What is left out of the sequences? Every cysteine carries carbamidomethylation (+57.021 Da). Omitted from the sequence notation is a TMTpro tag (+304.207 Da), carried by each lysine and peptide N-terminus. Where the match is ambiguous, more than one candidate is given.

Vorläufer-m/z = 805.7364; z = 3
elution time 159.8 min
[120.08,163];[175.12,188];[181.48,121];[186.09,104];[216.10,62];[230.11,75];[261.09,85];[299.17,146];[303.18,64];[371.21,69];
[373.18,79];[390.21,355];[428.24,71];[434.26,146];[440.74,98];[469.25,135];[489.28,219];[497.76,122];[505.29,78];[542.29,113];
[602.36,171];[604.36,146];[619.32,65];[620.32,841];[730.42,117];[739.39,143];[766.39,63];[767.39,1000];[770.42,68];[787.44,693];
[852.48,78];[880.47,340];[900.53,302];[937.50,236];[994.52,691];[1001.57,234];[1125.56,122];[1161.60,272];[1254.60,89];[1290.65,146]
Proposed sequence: EADFLGGMECTLGQIVSQR
Probability: 0.99
Elemental formula: C96[13C]7H168N26[15N]2O34S2
Theoretical neutral mass: 2414.1895 Da
Mass error: -0.9 ppm
Bond coverage: 18 of 18
Neutral mass: 2414.187 Da
Residues the ladder does not order: none
Ions assigned:
[120.08,163] <imm. F>;[175.12,188] <y1>;[181.48,121] <unassigned>;[186.09,104] <internal GQ>;[216.10,62] <internal SQ>;[230.11,75] <unassigned>;[261.09,85] <internal ME>;[299.17,146] <internal LGQ>;[303.18,64] <y2>;[371.21,69] <unassigned>;
[373.18,79] <y3-NH3>;[390.21,355] <y3>;[428.24,71] <unassigned>;[434.26,146] <b1>;[440.74,98] <unassigned>;[469.25,135] <unassigned>;[489.28,219] <y4>;[497.76,122] <unassigned>;[505.29,78] <b2>;[542.29,113] <unassigned>;
[602.36,171] <y5>;[604.36,146] <unassigned>;[619.32,65] <unassigned>;[620.32,841] <b3>;[730.42,117] <y6>;[739.39,143] <a4>;[766.39,63] <unassigned>;[767.39,1000] <b4>;[770.42,68] <y7-NH3>;[787.44,693] <y7>;
[852.48,78] <a5>;[880.47,340] <b5>;[900.53,302] <y8>;[937.50,236] <b6>;[994.52,691] <b7>;[1001.57,234] <y9>;[1125.56,122] <b8>;[1161.60,272] <y10>;[1254.60,89] <b9>;[1290.65,146] <y11>

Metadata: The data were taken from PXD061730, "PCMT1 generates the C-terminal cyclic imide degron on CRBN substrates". Species in the dataset: Homo sapiens and Mus musculus. Experimental condition: run type: fraction series; material: hippocampus; tmt channels: wild type and Crbn knockout mice (4 each); fraction: 14. Proteins were digested with trypsin. Fragmentation was carried out by HCD, with Orbitrap Eclipse as the instrument.